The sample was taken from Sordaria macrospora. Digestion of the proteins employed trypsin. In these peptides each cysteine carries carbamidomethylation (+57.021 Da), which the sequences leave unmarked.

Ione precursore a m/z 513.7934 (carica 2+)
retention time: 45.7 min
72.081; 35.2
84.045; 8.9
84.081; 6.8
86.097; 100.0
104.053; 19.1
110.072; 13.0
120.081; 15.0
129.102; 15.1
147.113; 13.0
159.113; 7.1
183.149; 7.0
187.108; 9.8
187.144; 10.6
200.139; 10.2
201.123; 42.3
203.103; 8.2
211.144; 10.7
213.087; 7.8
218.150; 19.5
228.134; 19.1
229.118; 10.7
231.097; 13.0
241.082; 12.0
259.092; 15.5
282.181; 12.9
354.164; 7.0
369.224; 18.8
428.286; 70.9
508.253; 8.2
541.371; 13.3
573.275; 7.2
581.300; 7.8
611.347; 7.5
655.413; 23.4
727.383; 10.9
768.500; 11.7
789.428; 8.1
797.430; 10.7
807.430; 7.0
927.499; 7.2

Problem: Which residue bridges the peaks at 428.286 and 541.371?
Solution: gap=113.085; residue=leucine or isoleucine (L/I); residue mass=113.084

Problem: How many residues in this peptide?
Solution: Residue count: 9.

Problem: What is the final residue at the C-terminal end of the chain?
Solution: Lysine (K).

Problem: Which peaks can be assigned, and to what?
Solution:
147.113,y1 +K
218.150,y2 +A
428.286,y4 +PI
541.371,y5 +I
655.413,y6 +N
768.500,y7 +I
259.092,b2 +EE
129.102,y1-H2O
200.139,y2-H2O
201.123,y2-NH3
241.082,b2-H2O
354.164,b3-H2O
231.097,a2
183.149,internal IP-CO
211.144,internal IP
228.134,internal IN
282.181,internal PIA
84.045,E-H2O immonium
84.081,K-NH3 immonium
86.097,L/I immonium

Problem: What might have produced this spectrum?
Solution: EEINIPIAK
Posterior probability: 99%

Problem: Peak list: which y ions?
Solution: y1, y2, y4, y5, y6 and y7.

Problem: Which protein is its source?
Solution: Carbamoyl phosphate synthase arginine-specific large chain, mitochondrial (SMACR_04331, A0A8S9A1H8), residues 184 to 192.

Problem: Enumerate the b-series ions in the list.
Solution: b2.

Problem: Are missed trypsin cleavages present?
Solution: No site was missed.